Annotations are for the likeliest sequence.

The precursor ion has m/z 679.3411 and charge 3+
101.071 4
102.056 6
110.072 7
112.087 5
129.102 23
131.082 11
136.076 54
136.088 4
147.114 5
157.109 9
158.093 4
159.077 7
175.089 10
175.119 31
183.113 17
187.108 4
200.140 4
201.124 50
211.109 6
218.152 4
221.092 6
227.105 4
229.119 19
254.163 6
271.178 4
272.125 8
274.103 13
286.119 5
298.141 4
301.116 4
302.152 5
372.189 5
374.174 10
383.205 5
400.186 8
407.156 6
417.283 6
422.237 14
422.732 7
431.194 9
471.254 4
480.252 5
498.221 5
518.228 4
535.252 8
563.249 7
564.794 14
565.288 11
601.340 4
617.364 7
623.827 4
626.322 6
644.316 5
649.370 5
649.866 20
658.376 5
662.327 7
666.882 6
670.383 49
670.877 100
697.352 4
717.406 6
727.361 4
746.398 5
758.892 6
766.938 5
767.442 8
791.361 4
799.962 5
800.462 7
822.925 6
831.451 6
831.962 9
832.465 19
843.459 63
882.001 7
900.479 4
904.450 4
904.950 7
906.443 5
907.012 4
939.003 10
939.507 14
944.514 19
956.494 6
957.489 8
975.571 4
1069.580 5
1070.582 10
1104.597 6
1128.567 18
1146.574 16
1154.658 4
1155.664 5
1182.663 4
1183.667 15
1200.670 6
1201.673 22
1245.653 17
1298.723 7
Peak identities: [(843.459, "y8+"), (136.076, "imm(Y)"), (201.124, "a2+"), (129.102, "y1-H2O+"), (944.514, "y9+"), (229.119, "b2+"), (1128.567, "y10-H2O+"), (1245.653, "y11+"), (1146.574, "y10+"), (564.794, "y10-H2O++"), (422.237, "y8++"), (565.288, "y10-NH3++"), (374.174, "b3-H2O+"), (431.194, "b4-H2O+"), (272.125, "internal-DGV"), (904.950, "y17++ iso1"), (617.364, "y6+"), (102.056, "a1+"), (758.892, "y14++"), (407.156, "internal-YGAD"), (211.109, "b2-H2O+"), (417.283, "y4+"), (822.925, "y16++"), (746.398, "y7+"), (498.221, "internal-PEAEA"), (147.114, "y1+"), (904.450, "y17++"), (301.116, "internal-GADG"), (791.361, "b8+"), (271.178, "internal-AKA"), (200.140, "y2-H2O+"), (298.141, "internal-PEA"), (218.152, "y2+")]
First choice: EVYGADGVVW[Oxidation]TPEAEAKAK
ID confidence: 0.90
Elemental formula: C91H138N22O31; Theoretical neutral mass: 2034.9898 Da; Precursor mass error: +5.7 ppm; Explained intensity: 41%; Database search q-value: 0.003; Source protein: Formate--tetrahydrofolate ligase (fhs, A0A1M6DXT7); Position in protein: 482-500; Order not shown by the fragments: E1-V2, G4-A5, D6-V8, A14-E15, A16-K17

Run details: Sample species: Desulfofundulus sp. TPOSR. Conditions of this sample: strain: TPOSR (DSM 110707); genome: GCF_011393055.1; material: cells; treatment: lactate (20 mM) as electron donor; time: mid-exponential phase. Digestion enzyme: trypsin. Acquired on Orbitrap Exploris 480 with HCD.